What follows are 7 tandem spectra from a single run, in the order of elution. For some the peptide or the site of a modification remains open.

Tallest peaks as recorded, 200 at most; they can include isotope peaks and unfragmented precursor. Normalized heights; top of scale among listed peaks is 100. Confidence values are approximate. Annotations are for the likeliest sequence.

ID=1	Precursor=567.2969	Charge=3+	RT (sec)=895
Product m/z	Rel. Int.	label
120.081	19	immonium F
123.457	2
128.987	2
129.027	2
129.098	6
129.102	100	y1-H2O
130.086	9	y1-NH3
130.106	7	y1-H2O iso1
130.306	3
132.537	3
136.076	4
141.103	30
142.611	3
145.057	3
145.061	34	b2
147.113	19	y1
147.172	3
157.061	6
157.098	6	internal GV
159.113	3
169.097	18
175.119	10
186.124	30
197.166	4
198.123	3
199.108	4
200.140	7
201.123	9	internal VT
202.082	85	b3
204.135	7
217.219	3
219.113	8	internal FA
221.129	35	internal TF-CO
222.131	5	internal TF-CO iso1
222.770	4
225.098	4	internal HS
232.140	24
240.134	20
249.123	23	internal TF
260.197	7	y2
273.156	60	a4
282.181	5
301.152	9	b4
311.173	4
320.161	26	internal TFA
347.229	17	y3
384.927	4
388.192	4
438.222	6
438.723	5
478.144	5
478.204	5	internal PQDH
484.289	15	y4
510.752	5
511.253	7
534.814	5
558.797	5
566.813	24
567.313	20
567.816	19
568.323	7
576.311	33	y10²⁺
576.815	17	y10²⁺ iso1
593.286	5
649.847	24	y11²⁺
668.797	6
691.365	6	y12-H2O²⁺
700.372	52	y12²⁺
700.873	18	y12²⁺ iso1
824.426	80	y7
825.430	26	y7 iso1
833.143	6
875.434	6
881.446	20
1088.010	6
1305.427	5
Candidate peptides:
1. SGGVTFAAK[Carbamidomethyl]PQDHSLK 0.70
2. none of these 0.30

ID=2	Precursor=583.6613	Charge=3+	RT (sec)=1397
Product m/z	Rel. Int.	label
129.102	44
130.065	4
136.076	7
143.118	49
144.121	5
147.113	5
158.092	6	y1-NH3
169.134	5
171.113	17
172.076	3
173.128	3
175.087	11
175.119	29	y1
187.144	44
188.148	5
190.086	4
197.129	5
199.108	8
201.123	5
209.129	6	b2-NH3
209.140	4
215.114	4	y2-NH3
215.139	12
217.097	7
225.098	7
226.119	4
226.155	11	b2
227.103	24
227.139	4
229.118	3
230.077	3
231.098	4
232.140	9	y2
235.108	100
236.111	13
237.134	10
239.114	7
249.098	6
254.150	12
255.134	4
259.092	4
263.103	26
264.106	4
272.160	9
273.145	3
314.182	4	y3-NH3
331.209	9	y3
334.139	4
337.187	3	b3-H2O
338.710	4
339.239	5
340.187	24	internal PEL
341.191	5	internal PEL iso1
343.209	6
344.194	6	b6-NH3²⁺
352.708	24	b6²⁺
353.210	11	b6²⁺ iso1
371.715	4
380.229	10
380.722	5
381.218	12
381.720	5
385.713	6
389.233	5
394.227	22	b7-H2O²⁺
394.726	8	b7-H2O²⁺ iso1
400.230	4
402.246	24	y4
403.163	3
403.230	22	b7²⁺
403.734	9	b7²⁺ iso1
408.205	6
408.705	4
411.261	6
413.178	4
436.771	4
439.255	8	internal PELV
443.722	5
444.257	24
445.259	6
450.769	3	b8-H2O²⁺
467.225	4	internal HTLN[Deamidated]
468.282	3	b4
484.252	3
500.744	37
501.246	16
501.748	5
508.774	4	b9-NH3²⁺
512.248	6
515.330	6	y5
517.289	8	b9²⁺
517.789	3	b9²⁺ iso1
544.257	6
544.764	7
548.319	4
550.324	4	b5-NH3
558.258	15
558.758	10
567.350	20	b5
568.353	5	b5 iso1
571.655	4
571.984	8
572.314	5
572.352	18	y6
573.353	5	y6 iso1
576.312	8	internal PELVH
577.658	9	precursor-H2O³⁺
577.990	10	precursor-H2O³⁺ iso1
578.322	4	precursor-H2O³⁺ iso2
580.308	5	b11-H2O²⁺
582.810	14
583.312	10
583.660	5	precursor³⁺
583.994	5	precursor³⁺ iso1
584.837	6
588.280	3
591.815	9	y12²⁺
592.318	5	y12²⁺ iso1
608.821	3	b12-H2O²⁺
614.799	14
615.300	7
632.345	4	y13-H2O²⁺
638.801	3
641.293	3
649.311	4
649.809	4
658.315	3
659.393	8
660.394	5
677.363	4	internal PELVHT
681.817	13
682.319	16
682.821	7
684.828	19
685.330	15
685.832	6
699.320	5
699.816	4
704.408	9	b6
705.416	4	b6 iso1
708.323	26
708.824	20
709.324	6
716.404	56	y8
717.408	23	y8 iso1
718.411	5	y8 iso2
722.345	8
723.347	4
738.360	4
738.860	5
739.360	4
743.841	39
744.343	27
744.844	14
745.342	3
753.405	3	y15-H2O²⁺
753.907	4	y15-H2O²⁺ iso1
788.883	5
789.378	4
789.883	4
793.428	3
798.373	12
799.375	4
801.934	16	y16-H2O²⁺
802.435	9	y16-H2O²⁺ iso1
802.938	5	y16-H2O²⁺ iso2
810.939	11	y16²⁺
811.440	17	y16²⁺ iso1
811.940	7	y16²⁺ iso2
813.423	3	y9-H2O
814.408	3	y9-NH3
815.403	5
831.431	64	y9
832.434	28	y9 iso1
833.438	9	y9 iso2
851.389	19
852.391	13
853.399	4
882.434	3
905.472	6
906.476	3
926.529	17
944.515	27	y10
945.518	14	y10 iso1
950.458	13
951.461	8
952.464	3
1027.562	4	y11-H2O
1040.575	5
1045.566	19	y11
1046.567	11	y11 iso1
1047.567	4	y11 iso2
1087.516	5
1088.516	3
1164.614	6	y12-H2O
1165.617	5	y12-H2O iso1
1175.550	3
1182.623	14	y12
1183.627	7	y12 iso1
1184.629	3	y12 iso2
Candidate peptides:
1. KPELVHTLN[Deamidated]GSGLAVGR 0.99
Modifications: deamidation on N9; Calculated mass: 1747.9581 Da; Bonds covered: 14 of 16; Residues the ladder does not order: E3-L4, G10-S11

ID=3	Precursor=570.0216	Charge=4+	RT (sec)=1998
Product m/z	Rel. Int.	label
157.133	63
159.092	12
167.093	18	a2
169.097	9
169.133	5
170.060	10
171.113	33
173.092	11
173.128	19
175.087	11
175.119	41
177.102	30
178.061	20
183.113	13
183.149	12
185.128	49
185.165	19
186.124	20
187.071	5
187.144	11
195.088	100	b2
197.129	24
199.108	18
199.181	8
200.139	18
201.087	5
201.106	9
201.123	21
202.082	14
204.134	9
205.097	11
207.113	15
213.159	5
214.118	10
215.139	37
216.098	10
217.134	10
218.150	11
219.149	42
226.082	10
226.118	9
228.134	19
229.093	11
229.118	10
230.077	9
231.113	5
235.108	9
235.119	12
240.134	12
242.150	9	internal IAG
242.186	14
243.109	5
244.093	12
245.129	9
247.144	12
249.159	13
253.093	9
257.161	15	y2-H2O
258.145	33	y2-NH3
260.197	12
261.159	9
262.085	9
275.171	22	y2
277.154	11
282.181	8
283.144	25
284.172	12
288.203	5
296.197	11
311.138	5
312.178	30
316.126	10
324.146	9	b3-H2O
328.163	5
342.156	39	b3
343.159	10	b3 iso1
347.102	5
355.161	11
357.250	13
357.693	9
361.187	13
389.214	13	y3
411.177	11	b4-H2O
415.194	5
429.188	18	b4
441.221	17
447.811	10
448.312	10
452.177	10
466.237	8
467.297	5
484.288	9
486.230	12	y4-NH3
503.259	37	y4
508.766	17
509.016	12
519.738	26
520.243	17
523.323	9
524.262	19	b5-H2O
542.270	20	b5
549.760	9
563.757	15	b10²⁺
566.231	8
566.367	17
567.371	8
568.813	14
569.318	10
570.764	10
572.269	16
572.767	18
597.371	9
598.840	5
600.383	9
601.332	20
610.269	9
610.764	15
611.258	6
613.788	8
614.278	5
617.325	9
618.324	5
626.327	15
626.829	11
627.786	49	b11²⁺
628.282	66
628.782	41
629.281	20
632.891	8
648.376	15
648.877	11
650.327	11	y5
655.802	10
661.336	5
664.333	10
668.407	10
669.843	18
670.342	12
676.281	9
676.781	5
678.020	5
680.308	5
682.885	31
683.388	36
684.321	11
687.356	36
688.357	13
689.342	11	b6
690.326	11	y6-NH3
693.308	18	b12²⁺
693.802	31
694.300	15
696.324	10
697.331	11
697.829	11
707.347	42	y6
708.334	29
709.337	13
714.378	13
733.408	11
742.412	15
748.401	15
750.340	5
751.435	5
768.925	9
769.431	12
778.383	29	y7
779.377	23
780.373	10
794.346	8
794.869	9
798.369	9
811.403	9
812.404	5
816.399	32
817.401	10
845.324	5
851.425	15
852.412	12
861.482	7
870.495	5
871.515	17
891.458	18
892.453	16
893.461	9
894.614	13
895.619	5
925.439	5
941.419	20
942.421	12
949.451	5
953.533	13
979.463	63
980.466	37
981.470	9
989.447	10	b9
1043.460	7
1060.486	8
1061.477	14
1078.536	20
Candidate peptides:
1. GHFSLFGQDHQMIAGFNNQK selected as M+1 0.90
Modifications: none; Calculated mass: 2275.0593 Da; Bonds covered: 15 of 19; Residues the ladder does not order: G1-H2, G7-D9, Q19-K20

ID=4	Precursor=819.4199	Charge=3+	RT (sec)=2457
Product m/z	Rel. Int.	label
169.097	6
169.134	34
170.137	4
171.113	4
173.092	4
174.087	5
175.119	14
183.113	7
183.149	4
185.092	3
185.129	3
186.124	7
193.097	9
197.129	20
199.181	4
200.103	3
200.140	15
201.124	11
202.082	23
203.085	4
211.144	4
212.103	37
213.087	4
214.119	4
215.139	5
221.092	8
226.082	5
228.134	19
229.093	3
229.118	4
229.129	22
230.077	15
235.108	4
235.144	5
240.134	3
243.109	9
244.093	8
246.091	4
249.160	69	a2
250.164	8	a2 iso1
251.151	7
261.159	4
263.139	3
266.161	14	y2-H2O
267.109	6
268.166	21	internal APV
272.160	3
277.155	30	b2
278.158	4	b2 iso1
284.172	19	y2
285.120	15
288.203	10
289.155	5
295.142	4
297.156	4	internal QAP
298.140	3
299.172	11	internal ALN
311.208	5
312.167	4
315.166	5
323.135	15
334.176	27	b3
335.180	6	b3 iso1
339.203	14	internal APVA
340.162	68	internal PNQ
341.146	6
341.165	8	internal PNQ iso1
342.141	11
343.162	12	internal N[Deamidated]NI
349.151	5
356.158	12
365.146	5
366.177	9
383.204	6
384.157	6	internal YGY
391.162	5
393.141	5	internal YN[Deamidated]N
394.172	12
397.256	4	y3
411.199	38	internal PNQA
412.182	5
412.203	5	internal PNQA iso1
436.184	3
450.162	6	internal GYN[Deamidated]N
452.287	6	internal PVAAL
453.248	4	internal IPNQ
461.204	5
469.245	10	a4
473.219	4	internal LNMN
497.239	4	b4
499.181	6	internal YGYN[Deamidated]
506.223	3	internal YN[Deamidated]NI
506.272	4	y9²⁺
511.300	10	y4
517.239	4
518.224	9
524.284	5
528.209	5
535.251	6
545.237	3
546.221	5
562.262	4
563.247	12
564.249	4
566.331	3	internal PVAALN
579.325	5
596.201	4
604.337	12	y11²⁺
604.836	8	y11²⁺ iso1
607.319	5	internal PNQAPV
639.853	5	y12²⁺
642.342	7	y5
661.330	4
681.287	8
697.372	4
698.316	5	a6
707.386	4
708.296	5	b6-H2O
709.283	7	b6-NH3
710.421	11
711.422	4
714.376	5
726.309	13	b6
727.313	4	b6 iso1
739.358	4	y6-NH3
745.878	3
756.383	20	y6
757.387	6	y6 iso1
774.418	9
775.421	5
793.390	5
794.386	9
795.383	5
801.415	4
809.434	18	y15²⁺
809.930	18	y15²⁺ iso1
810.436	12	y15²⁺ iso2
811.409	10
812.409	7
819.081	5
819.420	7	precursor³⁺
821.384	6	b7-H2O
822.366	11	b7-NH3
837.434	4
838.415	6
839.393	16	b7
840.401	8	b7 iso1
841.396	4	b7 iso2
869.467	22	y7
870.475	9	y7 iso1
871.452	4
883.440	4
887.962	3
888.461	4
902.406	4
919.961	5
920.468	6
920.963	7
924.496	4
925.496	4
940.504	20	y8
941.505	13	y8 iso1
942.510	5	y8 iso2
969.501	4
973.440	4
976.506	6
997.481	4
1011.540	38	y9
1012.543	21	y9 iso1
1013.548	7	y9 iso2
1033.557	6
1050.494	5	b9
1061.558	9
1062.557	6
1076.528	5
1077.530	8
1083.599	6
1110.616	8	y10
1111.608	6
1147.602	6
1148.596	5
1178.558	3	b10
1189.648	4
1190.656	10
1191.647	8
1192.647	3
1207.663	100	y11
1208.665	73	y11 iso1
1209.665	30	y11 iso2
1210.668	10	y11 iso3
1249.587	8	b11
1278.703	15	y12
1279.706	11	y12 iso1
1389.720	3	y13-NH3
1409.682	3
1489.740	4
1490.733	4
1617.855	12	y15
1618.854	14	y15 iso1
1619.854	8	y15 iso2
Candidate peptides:
1. IYGYN[Deamidated]NIPNQAPVAALNMNLHK 0.50
2. IYGYNN[Deamidated]IPNQAPVAALNMNLHK 0.50
The peaks do not settle the modification site.

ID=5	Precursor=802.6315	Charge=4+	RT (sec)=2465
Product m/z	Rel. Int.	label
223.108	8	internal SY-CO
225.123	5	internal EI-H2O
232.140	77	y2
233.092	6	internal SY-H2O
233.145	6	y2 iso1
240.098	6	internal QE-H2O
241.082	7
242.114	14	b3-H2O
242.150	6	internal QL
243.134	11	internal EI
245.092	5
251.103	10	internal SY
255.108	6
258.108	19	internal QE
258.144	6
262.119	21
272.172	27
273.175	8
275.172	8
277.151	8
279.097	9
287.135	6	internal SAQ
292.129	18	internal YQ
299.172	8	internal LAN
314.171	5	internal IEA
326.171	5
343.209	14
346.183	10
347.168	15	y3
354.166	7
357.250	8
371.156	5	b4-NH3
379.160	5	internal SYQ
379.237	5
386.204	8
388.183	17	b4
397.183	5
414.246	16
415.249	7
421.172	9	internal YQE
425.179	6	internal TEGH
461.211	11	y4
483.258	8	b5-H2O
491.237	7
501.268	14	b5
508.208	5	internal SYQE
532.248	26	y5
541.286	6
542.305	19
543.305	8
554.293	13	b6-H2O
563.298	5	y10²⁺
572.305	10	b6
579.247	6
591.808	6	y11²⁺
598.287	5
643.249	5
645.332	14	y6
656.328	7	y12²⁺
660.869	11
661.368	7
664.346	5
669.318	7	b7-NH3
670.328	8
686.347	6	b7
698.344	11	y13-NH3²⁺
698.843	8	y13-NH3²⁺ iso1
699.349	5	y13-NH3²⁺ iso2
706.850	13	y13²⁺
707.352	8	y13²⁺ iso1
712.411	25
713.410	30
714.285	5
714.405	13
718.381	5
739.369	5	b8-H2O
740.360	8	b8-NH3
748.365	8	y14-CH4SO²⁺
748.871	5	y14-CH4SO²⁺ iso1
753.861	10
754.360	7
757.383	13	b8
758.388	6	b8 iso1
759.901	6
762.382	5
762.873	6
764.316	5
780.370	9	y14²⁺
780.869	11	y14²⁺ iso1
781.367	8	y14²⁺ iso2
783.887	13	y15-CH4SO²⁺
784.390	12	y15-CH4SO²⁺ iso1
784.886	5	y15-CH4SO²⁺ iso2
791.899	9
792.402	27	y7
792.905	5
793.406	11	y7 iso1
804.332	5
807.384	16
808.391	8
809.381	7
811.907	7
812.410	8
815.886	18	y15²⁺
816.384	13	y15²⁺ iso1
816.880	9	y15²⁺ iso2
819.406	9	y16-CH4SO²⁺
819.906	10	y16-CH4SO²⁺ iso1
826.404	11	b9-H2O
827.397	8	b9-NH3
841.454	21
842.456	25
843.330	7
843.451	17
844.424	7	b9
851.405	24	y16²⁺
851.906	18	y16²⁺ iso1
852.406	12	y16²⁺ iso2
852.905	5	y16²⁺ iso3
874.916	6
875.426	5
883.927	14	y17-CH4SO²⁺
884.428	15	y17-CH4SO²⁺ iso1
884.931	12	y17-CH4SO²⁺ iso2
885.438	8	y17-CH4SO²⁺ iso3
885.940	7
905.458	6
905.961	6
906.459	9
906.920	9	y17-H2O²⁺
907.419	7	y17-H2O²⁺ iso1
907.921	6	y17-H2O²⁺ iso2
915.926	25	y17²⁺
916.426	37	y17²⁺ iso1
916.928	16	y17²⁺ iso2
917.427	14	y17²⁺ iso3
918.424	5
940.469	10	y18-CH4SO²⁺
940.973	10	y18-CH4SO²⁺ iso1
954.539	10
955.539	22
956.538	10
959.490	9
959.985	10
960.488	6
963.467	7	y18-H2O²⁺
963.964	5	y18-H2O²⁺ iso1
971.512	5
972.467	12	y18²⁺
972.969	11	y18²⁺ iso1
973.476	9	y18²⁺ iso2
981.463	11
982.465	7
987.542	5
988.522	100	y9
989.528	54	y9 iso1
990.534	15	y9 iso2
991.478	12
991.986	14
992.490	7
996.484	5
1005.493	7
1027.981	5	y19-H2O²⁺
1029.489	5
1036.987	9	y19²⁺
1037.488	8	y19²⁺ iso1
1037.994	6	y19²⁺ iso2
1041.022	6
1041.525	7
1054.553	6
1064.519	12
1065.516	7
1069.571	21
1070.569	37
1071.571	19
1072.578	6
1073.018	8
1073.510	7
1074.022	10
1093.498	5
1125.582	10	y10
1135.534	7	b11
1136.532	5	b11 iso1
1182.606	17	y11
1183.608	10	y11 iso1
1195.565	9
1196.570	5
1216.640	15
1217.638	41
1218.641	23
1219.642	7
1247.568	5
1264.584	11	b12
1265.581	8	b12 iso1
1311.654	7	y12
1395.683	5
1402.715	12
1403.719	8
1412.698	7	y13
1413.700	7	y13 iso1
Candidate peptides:
1. TSAQLANASYQEIEAAM[Oxidation]TEGHPVFIANN[Deamidated]GR 0.95
Modifications: oxidation on M17 and deamidation on N28; Calculated mass: 3206.4939 Da; Bonds covered: 23 of 29; Residues the ladder does not order: T1-Q4, Y10-Q11, P22-V23, G29-R30

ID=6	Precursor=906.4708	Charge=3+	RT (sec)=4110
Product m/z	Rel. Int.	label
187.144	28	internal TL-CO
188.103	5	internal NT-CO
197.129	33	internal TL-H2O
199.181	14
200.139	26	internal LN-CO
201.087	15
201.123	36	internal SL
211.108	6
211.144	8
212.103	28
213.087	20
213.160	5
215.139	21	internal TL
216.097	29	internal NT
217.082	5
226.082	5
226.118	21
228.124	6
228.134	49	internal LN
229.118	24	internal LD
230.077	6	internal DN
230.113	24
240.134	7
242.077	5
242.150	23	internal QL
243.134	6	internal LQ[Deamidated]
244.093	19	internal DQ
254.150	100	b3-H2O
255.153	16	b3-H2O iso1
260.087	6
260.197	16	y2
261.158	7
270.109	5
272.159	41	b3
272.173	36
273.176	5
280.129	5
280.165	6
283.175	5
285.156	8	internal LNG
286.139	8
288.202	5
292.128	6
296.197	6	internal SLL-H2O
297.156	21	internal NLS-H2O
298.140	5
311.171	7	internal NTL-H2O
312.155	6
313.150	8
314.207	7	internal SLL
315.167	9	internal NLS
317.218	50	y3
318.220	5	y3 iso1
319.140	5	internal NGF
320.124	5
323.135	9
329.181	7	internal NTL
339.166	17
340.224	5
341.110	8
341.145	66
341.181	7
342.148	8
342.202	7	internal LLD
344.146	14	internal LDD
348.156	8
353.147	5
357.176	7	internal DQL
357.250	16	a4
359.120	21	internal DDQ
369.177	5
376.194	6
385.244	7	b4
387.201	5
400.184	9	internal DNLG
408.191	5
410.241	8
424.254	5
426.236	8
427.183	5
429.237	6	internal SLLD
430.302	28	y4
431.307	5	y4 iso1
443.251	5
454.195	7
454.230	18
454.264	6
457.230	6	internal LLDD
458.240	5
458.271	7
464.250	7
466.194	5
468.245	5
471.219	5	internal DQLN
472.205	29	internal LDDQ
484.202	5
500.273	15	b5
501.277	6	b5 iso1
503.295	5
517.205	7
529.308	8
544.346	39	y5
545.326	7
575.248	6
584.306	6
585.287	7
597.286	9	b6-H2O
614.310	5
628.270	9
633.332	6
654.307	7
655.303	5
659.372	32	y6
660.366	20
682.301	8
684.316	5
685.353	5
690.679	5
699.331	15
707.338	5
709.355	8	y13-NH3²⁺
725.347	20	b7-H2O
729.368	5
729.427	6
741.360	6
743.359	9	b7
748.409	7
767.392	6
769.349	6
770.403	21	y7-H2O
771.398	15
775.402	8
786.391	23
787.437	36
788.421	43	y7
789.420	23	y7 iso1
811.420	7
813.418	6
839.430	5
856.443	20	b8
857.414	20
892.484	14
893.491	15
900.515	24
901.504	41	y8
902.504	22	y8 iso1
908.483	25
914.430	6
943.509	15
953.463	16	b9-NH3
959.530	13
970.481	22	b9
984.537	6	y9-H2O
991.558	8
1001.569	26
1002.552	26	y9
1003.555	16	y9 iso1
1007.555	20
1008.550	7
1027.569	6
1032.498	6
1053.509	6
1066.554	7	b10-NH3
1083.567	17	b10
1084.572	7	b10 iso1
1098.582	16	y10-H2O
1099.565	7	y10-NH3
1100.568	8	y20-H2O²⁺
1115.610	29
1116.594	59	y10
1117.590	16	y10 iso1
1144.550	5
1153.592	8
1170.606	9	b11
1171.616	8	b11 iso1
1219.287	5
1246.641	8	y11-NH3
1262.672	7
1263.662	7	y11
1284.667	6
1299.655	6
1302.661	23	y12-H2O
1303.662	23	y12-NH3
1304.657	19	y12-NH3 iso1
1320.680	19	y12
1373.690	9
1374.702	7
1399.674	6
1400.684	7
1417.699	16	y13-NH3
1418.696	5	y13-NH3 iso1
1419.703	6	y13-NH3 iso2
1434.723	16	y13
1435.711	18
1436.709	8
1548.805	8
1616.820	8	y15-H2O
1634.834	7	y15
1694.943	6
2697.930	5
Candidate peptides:
1. ASLLDDQLNLSLNGFNTLQ[Deamidated]DNLGIK 0.55
2. ASLLDDQLNLSLNGFN[Deamidated]TLQDNLGIK 0.35
The peaks do not settle the modification site.

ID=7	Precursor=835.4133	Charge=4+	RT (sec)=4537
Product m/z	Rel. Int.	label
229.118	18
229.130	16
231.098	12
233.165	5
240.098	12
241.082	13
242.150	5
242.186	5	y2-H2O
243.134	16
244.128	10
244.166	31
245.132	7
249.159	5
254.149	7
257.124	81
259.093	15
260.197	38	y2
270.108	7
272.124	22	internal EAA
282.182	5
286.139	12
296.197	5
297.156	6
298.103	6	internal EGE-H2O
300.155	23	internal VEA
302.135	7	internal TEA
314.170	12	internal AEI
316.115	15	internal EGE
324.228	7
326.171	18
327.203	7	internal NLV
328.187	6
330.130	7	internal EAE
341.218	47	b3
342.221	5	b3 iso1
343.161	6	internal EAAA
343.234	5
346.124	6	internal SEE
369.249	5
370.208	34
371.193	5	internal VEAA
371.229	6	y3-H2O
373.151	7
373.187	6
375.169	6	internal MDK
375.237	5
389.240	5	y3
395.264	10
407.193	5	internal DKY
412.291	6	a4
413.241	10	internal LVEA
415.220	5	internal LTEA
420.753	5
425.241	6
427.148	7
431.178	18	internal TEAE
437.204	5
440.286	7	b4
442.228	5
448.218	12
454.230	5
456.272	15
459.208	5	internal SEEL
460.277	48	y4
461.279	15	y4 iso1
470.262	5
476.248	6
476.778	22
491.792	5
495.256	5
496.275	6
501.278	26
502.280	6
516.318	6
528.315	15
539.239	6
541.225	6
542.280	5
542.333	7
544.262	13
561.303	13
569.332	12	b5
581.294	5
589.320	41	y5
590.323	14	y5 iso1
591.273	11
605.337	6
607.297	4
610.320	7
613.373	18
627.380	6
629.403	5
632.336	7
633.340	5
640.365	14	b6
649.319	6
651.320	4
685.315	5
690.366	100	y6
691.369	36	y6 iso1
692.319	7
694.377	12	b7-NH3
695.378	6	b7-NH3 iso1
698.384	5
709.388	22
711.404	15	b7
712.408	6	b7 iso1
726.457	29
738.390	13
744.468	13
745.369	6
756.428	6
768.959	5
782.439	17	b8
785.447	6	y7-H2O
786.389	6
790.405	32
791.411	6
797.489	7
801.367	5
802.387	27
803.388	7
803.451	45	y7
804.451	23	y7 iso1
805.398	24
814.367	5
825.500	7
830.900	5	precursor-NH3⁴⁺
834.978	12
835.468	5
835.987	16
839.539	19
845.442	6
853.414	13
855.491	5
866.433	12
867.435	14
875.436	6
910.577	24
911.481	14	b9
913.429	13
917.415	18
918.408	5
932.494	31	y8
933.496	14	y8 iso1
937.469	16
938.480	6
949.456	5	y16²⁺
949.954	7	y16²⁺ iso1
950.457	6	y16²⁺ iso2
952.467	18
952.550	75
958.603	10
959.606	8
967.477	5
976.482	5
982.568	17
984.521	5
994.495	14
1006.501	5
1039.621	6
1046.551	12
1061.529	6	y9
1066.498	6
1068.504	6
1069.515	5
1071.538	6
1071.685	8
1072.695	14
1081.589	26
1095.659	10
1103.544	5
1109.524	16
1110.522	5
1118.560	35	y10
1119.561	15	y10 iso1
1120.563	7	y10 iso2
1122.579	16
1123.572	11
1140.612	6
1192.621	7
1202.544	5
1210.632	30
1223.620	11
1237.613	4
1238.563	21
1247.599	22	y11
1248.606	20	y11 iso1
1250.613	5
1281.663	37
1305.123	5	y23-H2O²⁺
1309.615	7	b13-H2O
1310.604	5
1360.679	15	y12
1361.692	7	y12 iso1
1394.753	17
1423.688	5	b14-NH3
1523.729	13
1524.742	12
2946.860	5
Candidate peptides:
1. LNLVEAAAEASEELMDKYLEGEELTEAEIK selected as M+1 0.99
Modifications: none; Calculated mass: 3336.6170 Da; Bonds covered: 19 of 29; Residues the ladder does not order: L1-L3, A10-L14, M15-Y18, I29-K30

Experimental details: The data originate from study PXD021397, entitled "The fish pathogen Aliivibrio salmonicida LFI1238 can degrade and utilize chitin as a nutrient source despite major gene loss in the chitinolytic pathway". The specimen is from Aliivibrio salmonicida LFI1238. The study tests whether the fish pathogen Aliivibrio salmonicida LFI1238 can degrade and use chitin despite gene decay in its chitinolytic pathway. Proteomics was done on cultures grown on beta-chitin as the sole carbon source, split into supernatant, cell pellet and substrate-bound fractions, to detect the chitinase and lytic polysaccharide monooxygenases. Conditions of this sample: strain: LFI1238; medium: minimal medium with 1% beta-chitin as sole carbon source; time: mid-exponential phase. Protein cleavage by trypsin. MS instrument: Q Exactive | fragmentation: HCD.